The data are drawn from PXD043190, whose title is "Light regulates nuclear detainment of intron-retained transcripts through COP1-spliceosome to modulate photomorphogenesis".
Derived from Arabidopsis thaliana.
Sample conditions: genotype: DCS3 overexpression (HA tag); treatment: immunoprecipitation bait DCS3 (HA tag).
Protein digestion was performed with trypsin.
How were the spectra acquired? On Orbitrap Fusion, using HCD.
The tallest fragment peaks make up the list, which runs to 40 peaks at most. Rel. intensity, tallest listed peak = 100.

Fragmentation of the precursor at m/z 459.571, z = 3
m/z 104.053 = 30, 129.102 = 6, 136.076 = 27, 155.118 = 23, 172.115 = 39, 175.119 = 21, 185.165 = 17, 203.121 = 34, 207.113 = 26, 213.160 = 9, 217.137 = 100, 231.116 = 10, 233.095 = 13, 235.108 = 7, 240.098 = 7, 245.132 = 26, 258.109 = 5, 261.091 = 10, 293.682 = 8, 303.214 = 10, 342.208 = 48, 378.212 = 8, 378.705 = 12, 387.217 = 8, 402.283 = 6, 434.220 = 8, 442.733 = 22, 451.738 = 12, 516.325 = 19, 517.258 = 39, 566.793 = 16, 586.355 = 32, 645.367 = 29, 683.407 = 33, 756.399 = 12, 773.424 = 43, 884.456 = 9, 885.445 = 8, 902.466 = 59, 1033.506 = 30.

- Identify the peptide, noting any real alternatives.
  1) MLVMEQENVKR | firm, 99%

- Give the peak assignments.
  a2 = 217.137 | y7 = 902.466 | y6 = 773.424 | y8^2 = 517.258 | internal VM-CO = 203.121 | immonium M = 104.053 | y8 = 1033.506 | y5 = 645.367 | b2 = 245.132 | y7-H2O^2 = 442.733 | y1 = 175.119 | y4 = 516.325 | internal LV-CO = 185.165 | y9^2 = 566.793 | internal ME-CO = 233.095 | y7^2 = 451.738 | y6-NH3^2 = 378.705 | y6-NH3 = 756.399 | internal ME = 261.091 | internal VM = 231.116 | y2 = 303.214 | y7-H2O = 884.456 | internal LV = 213.160 | y7-NH3 = 885.445 | y6-H2O^2 = 378.212 | y6^2 = 387.217 | internal EQ-H2O = 240.098 | y3 = 402.283 | internal EQ = 258.109

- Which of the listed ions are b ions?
  b2.

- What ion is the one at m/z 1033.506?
  m/z 1033.506 is assigned as y8, that is, the last 8 residues (MEQENVKR), charge 1+.

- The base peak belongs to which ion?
  The identity of the m/z 217.137 peak is a2: the first 2 residues (ML), charge 1+, minus CO.